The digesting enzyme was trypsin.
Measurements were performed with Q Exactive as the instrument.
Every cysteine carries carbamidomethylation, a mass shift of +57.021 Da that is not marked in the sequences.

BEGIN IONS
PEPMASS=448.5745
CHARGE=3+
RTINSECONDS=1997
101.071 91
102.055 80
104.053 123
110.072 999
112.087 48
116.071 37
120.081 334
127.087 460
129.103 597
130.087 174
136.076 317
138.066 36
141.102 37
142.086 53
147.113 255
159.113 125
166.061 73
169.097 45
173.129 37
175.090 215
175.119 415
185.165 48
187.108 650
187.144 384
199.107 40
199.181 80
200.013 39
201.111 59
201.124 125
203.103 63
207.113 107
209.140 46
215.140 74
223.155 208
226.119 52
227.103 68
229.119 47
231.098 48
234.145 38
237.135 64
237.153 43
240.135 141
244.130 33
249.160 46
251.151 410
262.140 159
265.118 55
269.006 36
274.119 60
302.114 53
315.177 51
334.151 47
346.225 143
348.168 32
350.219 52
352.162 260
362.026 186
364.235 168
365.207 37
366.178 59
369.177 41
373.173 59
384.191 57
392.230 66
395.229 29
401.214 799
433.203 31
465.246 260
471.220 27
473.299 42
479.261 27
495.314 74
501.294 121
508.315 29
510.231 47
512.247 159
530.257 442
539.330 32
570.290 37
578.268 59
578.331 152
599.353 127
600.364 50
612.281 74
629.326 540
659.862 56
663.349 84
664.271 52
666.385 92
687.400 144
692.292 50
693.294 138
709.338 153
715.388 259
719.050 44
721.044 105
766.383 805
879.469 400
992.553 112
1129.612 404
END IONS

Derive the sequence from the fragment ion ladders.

The precursor m/z of 448.5745 at charge 3+ translates to a neutral mass of 1342.702 Da.

Stepping through the y ions from the C-terminus, beginning from water plus a proton (19.018):
y1 175.119: +156.101 = R
y3 401.214: +226.095 = a gap (could be E + P, in either order)
y4 530.257: +129.043 = E
y5 629.326: +99.069 = V
y6 766.383: +137.057 = H
y7 879.469: +113.086 = L/I
y8 992.553: +113.084 = L/I
y9 1129.612: +137.059 = H
Beyond the last y ion, up to the whole peptide (MH+): 214.10 = a gap (could be D + V, in either order)

b series, read from the N-terminus, starting from a proton (1.007):
b? 352.162: +351.155 = residues left unassigned
b? 465.246: +113.084 = L/I
b? 578.331: +113.085 = L/I
b? 715.388: +137.057 = H

That gives {214.10}HLLHVE{226.095}R; these steps do not settle the rest. Read L as L or I.

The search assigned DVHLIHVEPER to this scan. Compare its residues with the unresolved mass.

The gap of 214.10 is DV, calculated 214.095.
The gap of 226.095 is PE, calculated 226.095.
Total: 1342.699 Da calculated, 1342.702 Da from the precursor.

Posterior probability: 0.99
Fragment matches: 102.055 Imm-E | 110.072 Imm-H | 112.087 Imm-R-NH3 | 175.119 y1 | 187.108 a2 | 199.107 EP-CO internal | 201.111 y3^2+ | 201.124 VE-CO internal | 209.140 VH-CO internal | 223.155 HL-CO internal | 227.103 EP internal | 229.119 VE internal | 237.135 VH internal | 251.151 HL internal | 334.151 b3-H2O | 348.168 HVE-H2O internal | 350.219 VHL internal | 352.162 b3 | 364.235 HLI internal | 366.178 HVE internal | 384.191 y3-NH3 | 401.214 y3 | 465.246 b4 | 479.261 IHVE internal | 501.294 HLIH internal | 512.247 y4-H2O | 530.257 y4 | 578.331 b5 | 629.326 y5 | 715.388 b6 | 766.383 y6 | 879.469 y7 | 992.553 y8 | 1129.612 y9